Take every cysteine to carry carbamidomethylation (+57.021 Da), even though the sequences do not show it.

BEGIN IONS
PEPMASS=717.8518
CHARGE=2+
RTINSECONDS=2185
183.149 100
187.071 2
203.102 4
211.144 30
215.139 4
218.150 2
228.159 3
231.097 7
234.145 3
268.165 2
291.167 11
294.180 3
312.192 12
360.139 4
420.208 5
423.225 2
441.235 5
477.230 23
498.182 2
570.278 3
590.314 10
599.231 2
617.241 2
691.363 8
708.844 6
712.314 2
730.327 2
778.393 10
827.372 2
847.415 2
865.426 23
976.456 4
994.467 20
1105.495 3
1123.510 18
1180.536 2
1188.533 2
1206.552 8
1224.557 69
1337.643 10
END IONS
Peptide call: PITEESSTLGEGSK, probability 0.99
Elemental formula: C59H99N15O26; Cleavages seen: 12 of 13; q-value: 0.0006; Source protein: Neural cell adhesion molecule L1-like protein (CHL1, O00533); Residues: 1004-1017; Organism: Homo sapiens; Neutral mass: 1433.689 Da
Matched peaks: 183.149: a2; 187.071: internal GE; 203.102: internal TE-CO; 211.144: b2; 215.139: internal IT; 231.097: internal TE; 234.145: y2; 291.167: y3; 294.180: b3-H2O; 312.192: b3; 360.139: internal TEE; 420.208: y4; 423.225: b4-H2O; 441.235: b4; 477.230: y5; 570.278: b5; 590.314: y6; 691.363: y7; 708.844: prec-H2O(2+); 778.393: y8; 827.372: b8-H2O; 847.415: y9-H2O; 865.426: y9; 976.456: y10-H2O; 994.467: y10; 1105.495: y11-H2O; 1123.510: y11; 1206.552: y12-H2O; 1224.557: y12; 1337.643: y13

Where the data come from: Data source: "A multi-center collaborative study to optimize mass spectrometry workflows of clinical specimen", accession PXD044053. The sample was sourced from Homo sapiens. Proteolysis was carried out with trypsin. Acquired with HCD fragmentation.